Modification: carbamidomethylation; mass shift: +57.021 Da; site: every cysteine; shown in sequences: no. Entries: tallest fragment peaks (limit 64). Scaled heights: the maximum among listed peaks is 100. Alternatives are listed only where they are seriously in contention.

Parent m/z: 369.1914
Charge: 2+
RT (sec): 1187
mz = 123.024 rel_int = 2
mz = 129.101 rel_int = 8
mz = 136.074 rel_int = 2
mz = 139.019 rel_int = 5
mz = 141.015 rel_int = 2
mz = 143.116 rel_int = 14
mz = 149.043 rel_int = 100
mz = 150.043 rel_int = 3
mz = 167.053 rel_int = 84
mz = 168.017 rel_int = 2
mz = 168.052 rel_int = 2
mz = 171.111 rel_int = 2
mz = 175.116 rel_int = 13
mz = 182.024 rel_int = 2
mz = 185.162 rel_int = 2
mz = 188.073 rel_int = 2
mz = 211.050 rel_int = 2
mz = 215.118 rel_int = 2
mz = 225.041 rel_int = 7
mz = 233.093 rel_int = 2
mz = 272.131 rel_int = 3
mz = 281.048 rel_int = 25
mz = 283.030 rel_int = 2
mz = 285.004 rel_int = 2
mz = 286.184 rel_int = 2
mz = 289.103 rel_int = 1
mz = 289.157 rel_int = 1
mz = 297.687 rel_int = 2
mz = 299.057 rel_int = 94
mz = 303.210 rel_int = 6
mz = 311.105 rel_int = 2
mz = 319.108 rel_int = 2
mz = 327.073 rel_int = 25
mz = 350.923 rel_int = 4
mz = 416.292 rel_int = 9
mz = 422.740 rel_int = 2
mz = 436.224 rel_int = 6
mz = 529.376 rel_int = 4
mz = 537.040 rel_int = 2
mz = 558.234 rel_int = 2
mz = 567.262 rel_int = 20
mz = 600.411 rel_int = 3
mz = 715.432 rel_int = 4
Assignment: GLGGFMR
Confidence in the match: 70%
Peaks accounted for: 143.116 [a2], 171.111 [b2], 175.116 [y1], 567.262 [y5]

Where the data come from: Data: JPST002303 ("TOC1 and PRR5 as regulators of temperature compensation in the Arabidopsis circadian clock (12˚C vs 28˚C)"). Source species: Arabidopsis thaliana. The protease used was trypsin. The instrument in this experiment was Orbitrap Exploris 480; ions were fragmented by HCD.